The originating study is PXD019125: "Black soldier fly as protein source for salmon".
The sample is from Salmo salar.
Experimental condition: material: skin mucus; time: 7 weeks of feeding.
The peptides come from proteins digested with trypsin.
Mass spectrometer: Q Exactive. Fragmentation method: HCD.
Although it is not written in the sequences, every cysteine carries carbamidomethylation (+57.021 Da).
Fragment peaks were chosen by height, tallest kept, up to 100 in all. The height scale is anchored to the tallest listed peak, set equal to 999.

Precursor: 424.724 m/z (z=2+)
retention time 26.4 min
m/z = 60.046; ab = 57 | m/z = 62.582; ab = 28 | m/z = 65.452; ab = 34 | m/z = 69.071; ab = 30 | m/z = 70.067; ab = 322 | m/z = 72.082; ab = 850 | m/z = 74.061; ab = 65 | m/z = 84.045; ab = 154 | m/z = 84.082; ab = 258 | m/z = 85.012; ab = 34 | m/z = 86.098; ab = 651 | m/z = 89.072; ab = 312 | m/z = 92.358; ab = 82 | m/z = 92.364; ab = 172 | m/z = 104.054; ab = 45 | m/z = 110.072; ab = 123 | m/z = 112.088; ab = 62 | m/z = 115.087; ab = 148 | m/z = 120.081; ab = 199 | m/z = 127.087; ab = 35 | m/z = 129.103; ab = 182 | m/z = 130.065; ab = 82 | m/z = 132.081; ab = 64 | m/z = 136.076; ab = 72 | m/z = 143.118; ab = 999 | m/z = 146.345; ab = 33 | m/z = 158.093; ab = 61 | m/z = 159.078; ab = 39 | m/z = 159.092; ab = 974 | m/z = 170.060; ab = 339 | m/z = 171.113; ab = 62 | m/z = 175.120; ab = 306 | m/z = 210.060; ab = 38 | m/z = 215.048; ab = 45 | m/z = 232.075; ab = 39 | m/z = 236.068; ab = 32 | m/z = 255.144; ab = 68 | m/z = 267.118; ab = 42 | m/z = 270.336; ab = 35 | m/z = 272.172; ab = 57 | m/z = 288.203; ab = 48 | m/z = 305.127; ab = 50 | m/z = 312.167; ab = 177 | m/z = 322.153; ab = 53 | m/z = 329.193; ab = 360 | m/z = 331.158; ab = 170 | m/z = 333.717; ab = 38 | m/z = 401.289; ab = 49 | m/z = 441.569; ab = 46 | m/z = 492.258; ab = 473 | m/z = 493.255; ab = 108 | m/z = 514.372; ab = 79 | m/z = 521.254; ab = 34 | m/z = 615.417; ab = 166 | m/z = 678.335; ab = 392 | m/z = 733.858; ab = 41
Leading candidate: AVWYGPR (almost certain)
Elemental formula: C41H57N11O9
Matched intensity: 57%
Cleavages seen: 5 of 6
Observed mass: 847.433 Da
Residues whose order the peaks leave open: A1-V2
Fragment assignments:
175.120: y1 +R
272.172: y2 +P
329.193: y3 +G
492.258: y4 +Y
678.335: y5 +W
171.113: b2 +AV
158.093: y1-NH3
255.144: y2-NH3
312.167: y3-NH3
331.158: y5-NH3^2
143.118: a2
70.067: imm. P
72.082: imm. V
112.088: imm. R-NH3
136.076: imm. Y
159.092: imm. W